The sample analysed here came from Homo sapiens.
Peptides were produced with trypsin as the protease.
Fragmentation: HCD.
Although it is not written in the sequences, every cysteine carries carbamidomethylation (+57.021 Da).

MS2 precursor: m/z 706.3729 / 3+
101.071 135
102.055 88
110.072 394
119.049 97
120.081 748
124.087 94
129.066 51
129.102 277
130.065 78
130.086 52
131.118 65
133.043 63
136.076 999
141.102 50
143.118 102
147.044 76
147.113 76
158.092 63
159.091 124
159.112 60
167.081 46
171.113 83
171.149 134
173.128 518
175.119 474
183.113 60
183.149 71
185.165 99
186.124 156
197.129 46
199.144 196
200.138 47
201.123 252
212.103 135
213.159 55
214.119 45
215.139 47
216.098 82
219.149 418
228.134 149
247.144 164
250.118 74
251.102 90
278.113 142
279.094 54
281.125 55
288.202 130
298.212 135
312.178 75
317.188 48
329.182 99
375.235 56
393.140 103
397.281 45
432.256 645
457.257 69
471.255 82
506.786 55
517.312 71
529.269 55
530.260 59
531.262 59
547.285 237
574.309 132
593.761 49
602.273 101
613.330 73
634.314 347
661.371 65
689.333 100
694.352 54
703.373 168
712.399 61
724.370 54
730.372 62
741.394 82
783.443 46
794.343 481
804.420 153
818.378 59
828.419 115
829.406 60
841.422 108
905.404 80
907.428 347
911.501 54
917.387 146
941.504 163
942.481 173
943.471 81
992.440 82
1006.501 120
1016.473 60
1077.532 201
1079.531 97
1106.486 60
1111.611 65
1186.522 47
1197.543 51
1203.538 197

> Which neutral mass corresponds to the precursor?
Computed: 2116.097 Da. Method: (m/z − 1.00728) × 3.

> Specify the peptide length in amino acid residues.
20 amino acid residues.

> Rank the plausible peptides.
TVQAGKENLVAVLCSN[Deamidated]GSIR (0.99)

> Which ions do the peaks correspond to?
y1 = 175.119 | y2 = 288.202 | y3 = 375.235 | y4 = 432.256 | y5 = 547.285 | y6 = 634.314 | y7 = 794.343 | y8 = 907.428 | y9 = 1006.501 | y10 = 1077.532 | b2 = 201.123 | b3 = 329.182 | b8 = 828.419 | b9 = 941.504 | b9++ = 471.255 | b11 = 1111.611 | y1-NH3 = 158.092 | y5-H2O = 529.269 | y5-NH3 = 530.260 | b2-H2O = 183.113 | a2 = 173.128 | imm. Q = 101.071 | imm. E = 102.055 | imm. C(cam) = 133.043

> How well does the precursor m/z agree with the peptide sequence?
The calculated value is m/z 706.3722, and the resulting error is +1.0 ppm.

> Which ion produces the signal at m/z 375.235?
m/z 375.235 is identified as y3, representing the last 3 residues (SIR), charge 1+.

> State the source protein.
WD repeat-containing protein 89 (WDR89, Q96FK6), residues 34 to 53.